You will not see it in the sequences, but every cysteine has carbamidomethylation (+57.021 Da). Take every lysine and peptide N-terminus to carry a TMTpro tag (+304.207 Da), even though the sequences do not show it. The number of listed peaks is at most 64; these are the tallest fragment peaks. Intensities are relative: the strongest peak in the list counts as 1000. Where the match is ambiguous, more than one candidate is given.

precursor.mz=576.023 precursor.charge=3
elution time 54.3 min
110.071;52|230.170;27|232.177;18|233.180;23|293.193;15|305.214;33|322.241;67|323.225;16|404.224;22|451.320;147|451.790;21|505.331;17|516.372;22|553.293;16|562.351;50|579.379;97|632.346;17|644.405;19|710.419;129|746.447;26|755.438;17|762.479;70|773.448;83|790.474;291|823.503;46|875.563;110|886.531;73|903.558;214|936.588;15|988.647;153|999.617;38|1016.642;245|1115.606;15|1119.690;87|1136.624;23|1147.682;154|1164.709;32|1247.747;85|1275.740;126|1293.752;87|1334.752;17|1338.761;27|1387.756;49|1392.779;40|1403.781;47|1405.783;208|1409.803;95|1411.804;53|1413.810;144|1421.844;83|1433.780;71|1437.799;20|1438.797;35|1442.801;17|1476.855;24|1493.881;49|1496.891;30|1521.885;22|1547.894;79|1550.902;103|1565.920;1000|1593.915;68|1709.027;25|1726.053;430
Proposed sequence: RVTEIIMQK (99%)
PTMs: only the fixed ones; Molecular formula: C64[13C]14H138N16[15N]4O20S; Monoisotopic mass: 1725.0468 Da; Intensity explained: 49%; Cleavages seen: 5 of 8; Residues whose order the peaks leave open: R1-E4
Annotated peaks:
110.071;52 ?|230.170;27 ?|232.177;18 ?|233.180;23 ?|293.193;15 ?|305.214;33 cleaved tag|322.241;67 ?|323.225;16 ?|404.224;22 ?|451.320;147 y1|451.790;21 ?|505.331;17 ?|516.372;22 ?|553.293;16 ?|562.351;50 y2-NH3|579.379;97 y2|632.346;17 ?|644.405;19 b3-NH3|710.419;129 y3|746.447;26 ?|755.438;17 ?|762.479;70 a4|773.448;83 b4-NH3|790.474;291 b4|823.503;46 y4|875.563;110 a5|886.531;73 b5-NH3|903.558;214 b5|936.588;15 y5|988.647;153 a6|999.617;38 b6-NH3|1016.642;245 b6|1115.606;15 ?|1119.690;87 a7|1136.624;23 ?|1147.682;154 b7|1164.709;32 ?|1247.747;85 a8|1275.740;126 b8|1293.752;87 ?|1334.752;17 ?|1338.761;27 ?|1387.756;49 ?|1392.779;40 ?|1403.781;47 ?|1405.783;208 ?|1409.803;95 ?|1411.804;53 ?|1413.810;144 ?|1421.844;83 ?|1433.780;71 ?|1437.799;20 ?|1438.797;35 ?|1442.801;17 ?|1476.855;24 ?|1493.881;49 ?|1496.891;30 ?|1521.885;22 ?|1547.894;79 ?|1550.902;103 ?|1565.920;1000 ?|1593.915;68 ?|1709.027;25 ?|1726.053;430 precursor

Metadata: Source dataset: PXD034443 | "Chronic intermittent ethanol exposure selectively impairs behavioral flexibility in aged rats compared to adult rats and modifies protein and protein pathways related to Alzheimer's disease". The analysed material came from Rattus norvegicus. Sample details: material: hippocampus; time: aged (70 weeks old at start); tmt mix: ethanol gavage and water gavage rats; fraction: 15. Peptides were produced with trypsin as the protease. Acquisition instrument: Q Exactive HF.